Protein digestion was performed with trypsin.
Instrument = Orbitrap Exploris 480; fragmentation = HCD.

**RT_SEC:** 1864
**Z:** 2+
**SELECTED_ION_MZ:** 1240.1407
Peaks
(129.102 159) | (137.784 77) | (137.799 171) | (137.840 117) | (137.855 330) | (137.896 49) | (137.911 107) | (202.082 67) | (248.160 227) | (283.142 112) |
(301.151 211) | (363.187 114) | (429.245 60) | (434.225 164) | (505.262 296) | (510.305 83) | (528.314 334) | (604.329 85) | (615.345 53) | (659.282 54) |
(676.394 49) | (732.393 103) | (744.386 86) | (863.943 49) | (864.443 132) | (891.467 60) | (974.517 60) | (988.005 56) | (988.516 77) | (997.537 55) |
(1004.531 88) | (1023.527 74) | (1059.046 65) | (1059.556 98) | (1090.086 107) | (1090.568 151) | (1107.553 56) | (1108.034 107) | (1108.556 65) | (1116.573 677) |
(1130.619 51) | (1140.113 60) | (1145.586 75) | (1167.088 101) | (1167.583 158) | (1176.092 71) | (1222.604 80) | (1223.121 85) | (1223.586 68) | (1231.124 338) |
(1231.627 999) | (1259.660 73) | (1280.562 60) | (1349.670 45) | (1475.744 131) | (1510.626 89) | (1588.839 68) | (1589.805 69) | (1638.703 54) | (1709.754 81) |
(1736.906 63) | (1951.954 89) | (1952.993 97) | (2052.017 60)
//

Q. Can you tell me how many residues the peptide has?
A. It contains 22 residues.

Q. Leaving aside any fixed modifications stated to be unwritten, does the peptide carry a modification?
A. Negative.

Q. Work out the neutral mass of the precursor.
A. 2478.267 Da, i.e. (m/z − 1.00728) × 2.

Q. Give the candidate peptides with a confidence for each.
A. NSVKVSEFLSEERLEQVAADTK
Probability correct: 99%

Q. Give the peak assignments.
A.
1231.627,p-17^2+
1116.573,b20^2+
1231.124,p-18^2+
528.314,b5
505.262,y5
248.160,y2
301.151,b3
434.225,y4
129.102,y1-18
1167.583,b21^2+ iso1
1475.744,y13
363.187,y3
283.142,b3-18
1108.034,b20-17^2+
732.393,y7
1167.088,b21^2+
1059.556,b19^2+ iso1
1951.954,y17
1004.531,b9
744.386,b7
604.329,y6
510.305,b5-18
1023.527,b18^2+
1259.660,y11
1588.839,y14
202.082,b2
1059.046,b19^2+
429.245,b4
891.467,b8
974.517,y9
988.005,b17^2+
1107.553,b20-18^2+
615.345,b6
1130.619,y10
1349.670,b12

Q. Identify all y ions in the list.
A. y2, y3, y4, y5, y6, y7, y9, y10, y11, y13, y14 and y17.

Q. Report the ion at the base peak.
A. It is p-17^2+ at m/z 1231.627: the whole peptide after loss of ammonia.